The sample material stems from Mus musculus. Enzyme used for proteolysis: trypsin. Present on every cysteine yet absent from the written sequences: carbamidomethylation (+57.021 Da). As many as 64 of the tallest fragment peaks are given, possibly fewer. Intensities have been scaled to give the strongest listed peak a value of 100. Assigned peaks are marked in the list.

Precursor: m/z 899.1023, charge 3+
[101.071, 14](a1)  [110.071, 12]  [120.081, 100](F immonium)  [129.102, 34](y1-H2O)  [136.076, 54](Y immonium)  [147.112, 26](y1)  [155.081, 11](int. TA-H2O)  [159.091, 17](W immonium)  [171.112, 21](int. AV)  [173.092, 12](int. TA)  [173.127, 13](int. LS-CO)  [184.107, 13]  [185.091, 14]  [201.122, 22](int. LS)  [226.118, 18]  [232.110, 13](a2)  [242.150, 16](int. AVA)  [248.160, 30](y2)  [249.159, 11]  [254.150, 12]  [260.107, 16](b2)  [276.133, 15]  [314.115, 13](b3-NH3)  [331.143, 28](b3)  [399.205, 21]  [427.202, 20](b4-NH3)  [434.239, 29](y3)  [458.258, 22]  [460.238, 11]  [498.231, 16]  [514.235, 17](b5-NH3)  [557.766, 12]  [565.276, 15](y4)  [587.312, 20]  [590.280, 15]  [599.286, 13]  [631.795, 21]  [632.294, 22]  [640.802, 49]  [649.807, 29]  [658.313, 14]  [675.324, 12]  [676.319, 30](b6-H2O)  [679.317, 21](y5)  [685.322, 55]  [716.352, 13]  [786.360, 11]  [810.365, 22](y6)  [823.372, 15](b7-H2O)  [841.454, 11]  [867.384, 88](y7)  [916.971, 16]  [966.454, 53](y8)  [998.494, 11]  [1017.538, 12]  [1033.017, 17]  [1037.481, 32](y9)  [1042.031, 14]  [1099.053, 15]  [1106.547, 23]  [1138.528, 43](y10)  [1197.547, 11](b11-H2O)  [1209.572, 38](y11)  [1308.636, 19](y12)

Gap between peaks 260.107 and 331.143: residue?
The gap amounts to 71.036; the matching residue is alanine (A) at residue mass 71.037.

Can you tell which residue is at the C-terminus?
Lysine [K].

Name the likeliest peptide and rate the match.
QMALSYFTATTTAVATAVGMNMWTK
Confidence in the match: near certain, 99%

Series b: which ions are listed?
b2 and b3.

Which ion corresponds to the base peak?
Assignment for m/z 120.081: F immonium, i.e. the immonium ion of phenylalanine.